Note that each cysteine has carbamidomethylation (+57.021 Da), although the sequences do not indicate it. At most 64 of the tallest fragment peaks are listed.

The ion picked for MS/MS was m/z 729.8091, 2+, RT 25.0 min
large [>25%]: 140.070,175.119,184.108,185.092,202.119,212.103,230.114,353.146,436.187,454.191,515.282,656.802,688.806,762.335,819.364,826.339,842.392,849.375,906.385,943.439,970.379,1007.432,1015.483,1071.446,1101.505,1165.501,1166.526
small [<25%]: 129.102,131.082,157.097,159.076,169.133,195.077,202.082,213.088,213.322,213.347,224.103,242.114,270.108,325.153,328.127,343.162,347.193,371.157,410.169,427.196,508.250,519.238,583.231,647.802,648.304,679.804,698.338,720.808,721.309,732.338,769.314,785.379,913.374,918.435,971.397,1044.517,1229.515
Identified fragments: 906.385 (y8-CH4SO+) | 970.379 (y8+) | 1007.432 (y9-CH4SO+) | 762.335 (y6-CH4SO+) | 1165.501 (y11-CH4SO+) | 175.119 (y1+) | 230.114 (b2+) | 849.375 (y7-CH4SO+) | 826.339 (y6+) | 1071.446 (y9+) | 212.103 (b2-H2O+) | 202.119 (a2+) | 213.088 (b2-NH3+) | 519.238 (y4-CH4SO+) | 913.374 (y7+) | 721.309 (p-NH3++) | 371.157 (b4-NH3+) | 202.082 (internal-GSG) | 583.231 (y4+) | 1229.515 (y11+) | 769.314 (y5+) | 270.108 (b3-NH3+) | 720.808 (p-H2O++)
Top hit: QTGTTGSGWM(+15.99)M(+15.99)NR (0.99)
Modified residues: oxidation on M10 and oxidation on M11
Precursor mass error: +0.6 ppm
Intensity explained: 37%
Cleavages seen: 8 of 12
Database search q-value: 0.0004
Observed mass: 1457.604 Da
Probably co-isolated: VGSNSPVSGCPAAEK (2+), giving 157.097 (b2+) | 347.193 (y3+) | 515.282 (y5+) | 732.338 (y7+) | 785.379 (b9+) | 819.364 (y8+) | 918.435 (y9+)

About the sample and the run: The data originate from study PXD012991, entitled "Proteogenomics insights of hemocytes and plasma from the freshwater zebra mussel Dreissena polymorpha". In terms of species, the sample is from Dreissena polymorpha. Peptides were produced with trypsin as the protease. The instrument in this experiment was Q Exactive.